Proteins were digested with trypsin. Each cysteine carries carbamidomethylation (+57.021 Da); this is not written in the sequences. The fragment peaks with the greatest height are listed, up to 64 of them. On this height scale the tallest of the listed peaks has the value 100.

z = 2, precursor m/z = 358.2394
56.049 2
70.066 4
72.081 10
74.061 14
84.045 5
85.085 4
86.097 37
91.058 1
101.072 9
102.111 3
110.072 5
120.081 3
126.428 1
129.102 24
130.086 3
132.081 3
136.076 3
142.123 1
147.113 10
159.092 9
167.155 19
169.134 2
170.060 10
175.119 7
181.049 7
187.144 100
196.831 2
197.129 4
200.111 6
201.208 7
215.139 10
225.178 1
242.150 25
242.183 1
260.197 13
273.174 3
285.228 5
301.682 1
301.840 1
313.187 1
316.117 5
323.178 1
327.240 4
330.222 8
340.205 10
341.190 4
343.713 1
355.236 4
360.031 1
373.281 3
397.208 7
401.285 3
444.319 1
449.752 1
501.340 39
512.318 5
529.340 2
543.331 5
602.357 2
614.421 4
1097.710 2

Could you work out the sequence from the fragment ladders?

A neutral mass of 714.464 Da follows from the precursor at m/z 358.2394 with charge 2+.

Series: y; read from: C-terminus; start: water plus a proton (19.018):
y1 147.113: +128.095 = K
y2 260.197: +113.084 = L/I
y3 373.281: +113.084 = L/I
y4 444.319: +71.038 = A
y5 501.340: +57.021 = G
y6 614.421: +113.081 = L/I
MH+ minus the last y ion: 101.05 = T

Calculated mass 714.464 Da; matched peptide TLGALLK. The ladders do not distinguish L from I.

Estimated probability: 99%
Ion assignments: a1 74.061, immonium L/I 86.097, y1-H2O 129.102, y1-NH3 130.086, y1 147.113, a2 187.144, b2-H2O 197.129, b2 215.139, int. LGA 242.150, y2 260.197, int. LGAL 355.236, y3 373.281, y4 444.319, y5 501.340, y6 614.421